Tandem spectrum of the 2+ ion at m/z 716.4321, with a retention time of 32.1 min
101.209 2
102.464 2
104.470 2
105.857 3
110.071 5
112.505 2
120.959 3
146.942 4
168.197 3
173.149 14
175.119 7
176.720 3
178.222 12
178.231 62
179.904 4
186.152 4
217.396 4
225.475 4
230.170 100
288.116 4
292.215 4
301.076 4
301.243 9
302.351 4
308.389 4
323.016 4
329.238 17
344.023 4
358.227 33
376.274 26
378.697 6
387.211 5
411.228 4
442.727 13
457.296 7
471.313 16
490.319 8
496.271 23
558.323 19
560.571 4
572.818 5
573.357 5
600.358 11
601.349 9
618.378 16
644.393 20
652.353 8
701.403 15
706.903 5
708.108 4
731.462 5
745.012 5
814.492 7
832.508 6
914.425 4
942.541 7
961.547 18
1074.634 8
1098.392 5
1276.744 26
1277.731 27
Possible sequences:
1) (+229.16)-QIETLQNK(+229.16) (prob. 99%)
Mods: a TMT 6/10/11-plex tag on the N-terminus and a TMT 6/10/11-plex tag on K8
Formula: C57[13C]8H112N14[15N]2O19
Error: -0.2 ppm
Intensity explained: 42%
Backbone bonds with an ion: 7 of 7
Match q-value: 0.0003
Precursor neutral mass: 1430.850 Da
Identified fragments: 230.17 -> cleaved tag, 358.23 -> b1, 376.27 -> y1, 961.55 -> y6, 618.38 -> y3, 471.31 -> b2, 701.40 -> b4, 600.36 -> b3, 601.35 -> y3-NH3, 490.32 -> y2, 1074.63 -> y7, 942.54 -> b6, 814.49 -> b5, 832.51 -> y5, 731.46 -> y4

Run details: The sample was taken from Rattus norvegicus. The peptides result from digestion with trypsin. For these measurements the instrument was Q Exactive and fragmentation was done by HCD.